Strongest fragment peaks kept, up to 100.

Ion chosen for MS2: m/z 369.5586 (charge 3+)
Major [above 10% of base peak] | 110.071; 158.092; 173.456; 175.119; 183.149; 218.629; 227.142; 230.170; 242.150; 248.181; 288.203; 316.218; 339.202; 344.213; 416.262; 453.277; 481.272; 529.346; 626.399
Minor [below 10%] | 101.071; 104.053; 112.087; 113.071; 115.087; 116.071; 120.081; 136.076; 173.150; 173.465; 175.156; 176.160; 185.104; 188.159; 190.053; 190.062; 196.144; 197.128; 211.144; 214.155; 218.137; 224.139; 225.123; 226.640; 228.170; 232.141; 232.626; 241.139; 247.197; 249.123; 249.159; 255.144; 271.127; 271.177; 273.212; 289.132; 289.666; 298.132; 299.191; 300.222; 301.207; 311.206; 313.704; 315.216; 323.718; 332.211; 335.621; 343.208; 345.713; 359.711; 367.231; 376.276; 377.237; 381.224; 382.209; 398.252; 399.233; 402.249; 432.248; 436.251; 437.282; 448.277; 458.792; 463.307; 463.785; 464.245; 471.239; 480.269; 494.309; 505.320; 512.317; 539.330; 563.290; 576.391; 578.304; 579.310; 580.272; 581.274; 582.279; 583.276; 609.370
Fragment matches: 101.071 -> imm Q | 110.071 -> imm H | 112.087 -> imm R-NH3 | 158.092 -> y1-NH3 | 175.119 -> y1 | 183.149 -> internal PL-CO | 211.144 -> internal PL | 214.155 -> internal LQ-CO | 230.170 -> intact tag | 232.626 -> b2-NH3++ | 241.139 -> b2++ | 242.150 -> internal LQ | 271.177 -> y2-NH3 | 288.203 -> y2 | 289.666 -> b3++ | 313.704 -> y5++ | 316.218 -> a1 | 339.202 -> internal PLQ | 344.213 -> b1 | 398.252 -> y3-H2O | 399.233 -> y3-NH3 | 416.262 -> y3 | 453.277 -> a2 | 464.245 -> b2-NH3 | 481.272 -> b2 | 512.317 -> y4-NH3 | 529.346 -> y4 | 609.370 -> y5-NH3 | 626.399 -> y5
ID: (tmt)-NHPLQIR
Certainty: confident, 99%
Runners-up: none close
Mods: a TMT 6/10/11-plex tag on the N-terminus; Molecular formula: C46[13C]4H84N15[15N]O12; Monoisotopic mass: 1105.6559 Da; Matched intensity: 73%; Cleavages seen: 6 of 6; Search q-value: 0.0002; Source protein: GDP-Man:Man(3)GlcNAc(2)-PP-Dol alpha-1,2-mannosyltransferase (ALG11, Q2TAA5); Location: 314-320; Species: Homo sapiens; Precursor neutral mass: 1105.654 Da; Residues the ladder does not order: none

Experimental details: Species of origin: Homo sapiens. Sample conditions: material: sperm from semen; clinical group: normal. Digestion of the proteins employed trypsin. Tandem mass spectra were obtained on Orbitrap Fusion by means of HCD fragmentation.